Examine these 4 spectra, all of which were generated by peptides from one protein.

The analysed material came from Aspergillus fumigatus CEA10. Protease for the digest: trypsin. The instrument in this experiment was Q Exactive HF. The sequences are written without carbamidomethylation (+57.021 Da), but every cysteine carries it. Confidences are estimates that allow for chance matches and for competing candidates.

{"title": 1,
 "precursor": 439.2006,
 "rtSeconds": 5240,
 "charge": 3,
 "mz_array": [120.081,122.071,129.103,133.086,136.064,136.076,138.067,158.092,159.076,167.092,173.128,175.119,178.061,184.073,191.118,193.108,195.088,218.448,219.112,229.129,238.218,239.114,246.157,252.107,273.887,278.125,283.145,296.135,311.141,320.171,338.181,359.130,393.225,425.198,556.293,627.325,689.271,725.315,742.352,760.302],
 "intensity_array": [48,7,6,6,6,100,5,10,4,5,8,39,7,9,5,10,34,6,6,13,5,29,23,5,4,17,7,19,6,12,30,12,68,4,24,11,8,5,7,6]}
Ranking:
#1 GHTFMDAYFAR (confidence 0.99)
Peak identities: immonium Y 136.076, y3 393.225, immonium F 120.081, y1 175.119, b2 195.088, int HT 239.114, y4 556.293, y2 246.157, b3 296.135, b3-H2O 278.125, y2-NH3 229.129, y5 627.325, y1-NH3 158.092, b6 689.271, int YF-CO 283.145, y6 742.352, int YF 311.141, b7 760.302, int FA 219.112, a2 167.092, int FA-CO 191.118, b4-H2O 425.198

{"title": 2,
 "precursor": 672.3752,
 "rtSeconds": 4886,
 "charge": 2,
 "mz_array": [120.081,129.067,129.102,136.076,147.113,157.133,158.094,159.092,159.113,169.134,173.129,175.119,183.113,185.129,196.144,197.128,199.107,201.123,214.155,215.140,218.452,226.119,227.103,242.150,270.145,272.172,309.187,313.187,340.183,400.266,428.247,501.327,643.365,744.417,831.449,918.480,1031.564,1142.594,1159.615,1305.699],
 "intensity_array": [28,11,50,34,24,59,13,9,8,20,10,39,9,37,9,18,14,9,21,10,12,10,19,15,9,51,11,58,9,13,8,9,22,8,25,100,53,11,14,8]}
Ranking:
#1 ALQISSTGWKPR (confidence 0.99)
Peak identities: y8 918.480, a2 157.133, b3 313.187, y9 1031.564, y2 272.172, y1 175.119, b2 185.129, y7 831.449, y5 643.365, int LQ-CO 214.155, int LQ 242.150, y10 1159.615, y1-NH3 158.094, y3 400.266, y10-NH3 1142.594, int IS-CO 173.129, int IS 201.123, int IS-H2O 183.113, immonium W 159.092, y6 744.417

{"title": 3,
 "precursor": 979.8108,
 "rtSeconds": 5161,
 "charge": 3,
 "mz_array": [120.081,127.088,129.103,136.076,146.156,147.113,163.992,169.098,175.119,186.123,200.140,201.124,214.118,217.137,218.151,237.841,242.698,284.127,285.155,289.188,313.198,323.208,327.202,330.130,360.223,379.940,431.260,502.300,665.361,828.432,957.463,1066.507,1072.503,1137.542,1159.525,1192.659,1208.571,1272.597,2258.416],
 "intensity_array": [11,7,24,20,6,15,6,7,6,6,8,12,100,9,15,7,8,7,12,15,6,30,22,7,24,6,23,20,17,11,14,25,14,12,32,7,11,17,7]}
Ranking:
#1 VNLPPKPEGTTEEAAMLSDEYYAAAAAK (confidence 0.99)
Peak identities: b2 214.118, y11 1159.525, int PPK 323.208, y4 360.223, y1-H2O 129.103, y5 431.260, b3 327.202, immonium Y 136.076, y6 502.300, y7 665.361, y12 1272.597, y2 218.151, y3 289.188, y1 147.113, y10 1072.503, y9 957.463, int AAAA 285.155, y2-NH3 201.124, y8 828.432, y2-H2O 200.140, int EEA 330.130, a2 186.123

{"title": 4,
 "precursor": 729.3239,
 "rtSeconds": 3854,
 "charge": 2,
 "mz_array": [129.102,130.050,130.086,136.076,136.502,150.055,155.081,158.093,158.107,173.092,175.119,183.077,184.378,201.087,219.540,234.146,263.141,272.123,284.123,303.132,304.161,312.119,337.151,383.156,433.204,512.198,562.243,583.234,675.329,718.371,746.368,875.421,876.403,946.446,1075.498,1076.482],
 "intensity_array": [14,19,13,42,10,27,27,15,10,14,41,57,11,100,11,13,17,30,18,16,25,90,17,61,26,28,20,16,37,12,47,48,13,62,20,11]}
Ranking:
#1 [Gln->pyro-Glu]-QAEAEAEALEEER (confidence 0.99)
Peak identities: int AE 201.087, b3 312.119, y8 946.446, b4 383.156, b2 183.077, y6 746.368, y1 175.119, y5 675.329, int AEA 272.123, b5 512.198, a2 155.081, y3 433.204, y2 304.161, y4 562.243, y9 1075.498, a3 284.123, b6 583.234, y1-NH3 158.093, int AE-CO 173.092

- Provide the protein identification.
  MIF4G domain-containing protein (KXV57_001192, A0A9P8NMX2).